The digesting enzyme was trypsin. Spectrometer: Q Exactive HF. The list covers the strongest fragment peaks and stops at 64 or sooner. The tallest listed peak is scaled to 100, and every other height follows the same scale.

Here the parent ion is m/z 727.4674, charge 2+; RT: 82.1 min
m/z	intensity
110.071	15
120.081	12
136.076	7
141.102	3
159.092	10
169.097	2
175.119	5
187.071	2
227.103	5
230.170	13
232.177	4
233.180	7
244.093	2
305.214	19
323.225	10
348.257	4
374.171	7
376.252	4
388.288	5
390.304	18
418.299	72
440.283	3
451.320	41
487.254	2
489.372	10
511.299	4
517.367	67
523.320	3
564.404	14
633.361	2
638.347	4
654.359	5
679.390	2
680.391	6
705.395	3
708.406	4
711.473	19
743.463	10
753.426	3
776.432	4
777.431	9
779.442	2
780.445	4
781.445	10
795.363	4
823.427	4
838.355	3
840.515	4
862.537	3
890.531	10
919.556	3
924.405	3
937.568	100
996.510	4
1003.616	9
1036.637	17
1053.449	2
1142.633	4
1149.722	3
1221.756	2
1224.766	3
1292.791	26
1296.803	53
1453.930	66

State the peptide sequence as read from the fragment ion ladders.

With a charge of 2+, the precursor at m/z 727.4674 amounts to 1452.920 Da as a neutral molecule.

y ions read from the C-terminal end; the starting point is water plus a proton (19.018):
y1 451.320: +432.302 = K(+304.21)
y2 564.404: +113.084 = L/I
y3 711.473: +147.069 = F
y4 840.515: +129.042 = E
y5 937.568: +97.053 = P
y6 1036.637: +99.069 = V
Final y -> MH+: 417.29 = L/I with the terminal +304.21

Here is the b series, read from the N-terminus and starting from a proton (1.007):
b1 418.299: +417.292 = L/I with the terminal +304.21
b2 517.367: +99.068 = V
b4 743.463: +226.096 = a gap (could be E + P, in either order)
b5 890.531: +147.068 = F
b6 1003.616: +113.085 = L/I
Delta mass, final b ion to full peptide (MH+ minus water): 432.30 = K(+304.21)

The match is the peptide [TMTpro]-LVPEFIK[TMTpro]. Its calculated mass is 1452.920 Da. The steps do not tell L from I, so the letters chosen there are not shown by the ladders.

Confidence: firm
Peak identities: 937.568 (y5) | 418.299 (b1) | 517.367 (b2) | 1453.930 (parent) | 451.320 (y1) | 711.473 (y3) | 305.214 (cleaved tag) | 390.304 (a1) | 1036.637 (y6) | 564.404 (y2) | 120.081 (imm(F)) | 890.531 (b5) | 489.372 (a2) | 743.463 (b4) | 1003.616 (b6) | 374.171 (int PEF) | 227.103 (int PE) | 840.515 (y4) | 862.537 (a5) | 919.556 (y5-18) | 487.254 (int PEFI)